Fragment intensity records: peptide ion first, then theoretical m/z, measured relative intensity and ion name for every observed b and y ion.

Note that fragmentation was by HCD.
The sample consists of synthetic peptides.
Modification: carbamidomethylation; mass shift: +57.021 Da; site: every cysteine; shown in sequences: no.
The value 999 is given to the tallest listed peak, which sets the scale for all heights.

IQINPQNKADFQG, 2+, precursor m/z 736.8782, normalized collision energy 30
204.098 110 y2
242.150 999 b2
351.166 30 y3
355.234 110 b3
469.277 90 b4
502.743 90 y9^2
559.765 20 y10^2
665.325 60 y6
779.368 70 y7
1004.480 300 y9
1007.563 40 b9
1118.522 100 y10
1122.590 50 b10
1231.607 100 y11
1269.659 30 b11

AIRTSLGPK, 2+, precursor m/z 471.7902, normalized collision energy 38
147.113 170 y1
185.128 50 b2
244.166 350 y2
301.187 230 y3
341.230 70 b3
414.271 40 y4
442.277 20 b4
501.303 90 y5
529.309 180 b5
602.351 80 y6
642.393 150 b6
699.415 999 b7
758.452 60 y7
871.536 10 y8

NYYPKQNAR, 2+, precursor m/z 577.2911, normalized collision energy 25
175.119 30 y1
278.114 360 b2
308.680 10 y5^2
357.206 130 y6^2
360.199 20 y3
438.738 420 y7^2
441.177 340 b3
488.258 50 y4
520.270 90 y8^2
616.353 40 y5
713.405 999 y6
876.469 220 y7